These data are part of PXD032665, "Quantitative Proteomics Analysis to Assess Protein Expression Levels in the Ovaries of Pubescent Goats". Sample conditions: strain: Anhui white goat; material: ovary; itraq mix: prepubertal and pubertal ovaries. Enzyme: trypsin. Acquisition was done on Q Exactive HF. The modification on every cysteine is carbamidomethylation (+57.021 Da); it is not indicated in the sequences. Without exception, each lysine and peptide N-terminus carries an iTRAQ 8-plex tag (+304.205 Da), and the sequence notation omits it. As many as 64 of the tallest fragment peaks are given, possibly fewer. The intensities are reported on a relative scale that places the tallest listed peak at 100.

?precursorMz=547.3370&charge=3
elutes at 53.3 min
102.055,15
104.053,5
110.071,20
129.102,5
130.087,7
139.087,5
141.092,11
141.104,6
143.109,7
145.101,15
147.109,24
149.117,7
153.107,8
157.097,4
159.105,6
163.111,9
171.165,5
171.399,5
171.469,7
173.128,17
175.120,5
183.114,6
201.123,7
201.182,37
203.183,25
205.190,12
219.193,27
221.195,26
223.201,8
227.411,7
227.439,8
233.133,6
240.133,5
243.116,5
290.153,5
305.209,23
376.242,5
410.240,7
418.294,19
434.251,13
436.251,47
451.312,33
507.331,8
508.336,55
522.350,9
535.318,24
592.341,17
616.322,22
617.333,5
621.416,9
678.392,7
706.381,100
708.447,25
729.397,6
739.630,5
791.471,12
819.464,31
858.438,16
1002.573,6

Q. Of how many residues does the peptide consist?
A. 10 residues in total.

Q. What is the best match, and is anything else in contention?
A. MVGNLLSLGK
Certainty: 0.99
Lower-ranked matches: none found

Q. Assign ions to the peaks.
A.
  451.312 y1 +K
  508.336 y2 +G
  621.416 y3 +L
  708.447 y4 +S
  436.251 b1 +M
  535.318 b2 +V
  592.341 b3 +G
  706.381 b4 +N
  819.464 b5 +L
  791.471 a5
  129.102 internal-VG-CO
  157.097 internal-VG
  173.128 internal-LS-CO
  201.123 internal-LS
  104.053 imm(M)
  305.209 cleaved tag

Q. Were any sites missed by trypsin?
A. There are none.

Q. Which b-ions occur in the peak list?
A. b1, b2, b3, b4 and b5.